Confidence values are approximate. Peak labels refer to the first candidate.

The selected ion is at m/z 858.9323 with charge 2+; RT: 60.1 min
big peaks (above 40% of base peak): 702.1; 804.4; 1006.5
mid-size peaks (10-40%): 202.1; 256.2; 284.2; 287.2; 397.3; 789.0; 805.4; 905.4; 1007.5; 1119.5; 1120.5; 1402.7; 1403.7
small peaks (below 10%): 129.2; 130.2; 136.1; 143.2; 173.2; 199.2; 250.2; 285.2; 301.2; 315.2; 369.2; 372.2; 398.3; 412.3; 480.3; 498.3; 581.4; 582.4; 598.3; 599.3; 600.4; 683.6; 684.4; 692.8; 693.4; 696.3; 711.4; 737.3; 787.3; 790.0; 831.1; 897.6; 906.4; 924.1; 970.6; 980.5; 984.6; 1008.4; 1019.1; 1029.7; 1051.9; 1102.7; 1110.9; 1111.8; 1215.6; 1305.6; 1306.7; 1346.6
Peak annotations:
129.2,y(1)-H2O
202.1,b(3)
287.2,a(4)
315.2,b(4)
412.3,b(5)
598.3,b(6)
693.4,b(7)-H2O
702.1,y(13)²⁺
711.4,b(7)
787.3,y(8)-NH3
804.4,y(8)
805.4,y(8) 13C
905.4,y(9)
906.4,y(9) 13C
1006.5,y(10)
1007.5,y(10) 13C
1119.5,y(11)
1120.5,y(11) 13C
1305.6,y(12)
1306.7,y(12) 13C
1402.7,y(13)
1403.7,y(13) 13C
Candidates, best first:
- SGGIPWITTPSSSNGQK, 99%
PTMs: none
Monoisotopic mass: 1715.8479 Da
Mass error: +1.3 ppm
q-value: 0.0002
From protein: Rho GTPase-activating protein 42 (Arhgap42, B2RQE8)
Location: 625-641
Species: Mus musculus
Observed mass: 1715.850 Da
Order taken from the database: S1-G3, P10-K17

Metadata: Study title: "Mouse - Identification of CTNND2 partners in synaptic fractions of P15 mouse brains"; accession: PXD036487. Biological source: Mus musculus. Experimental condition: strain: Swiss; material: brain synaptic membrane fraction; time: postnatal day 15. The digestion used trypsin. The mass spectrometer used was Orbitrap Fusion, with HCD as the fragmentation method. The fragment scans are low resolution (about ±0.5 m/z).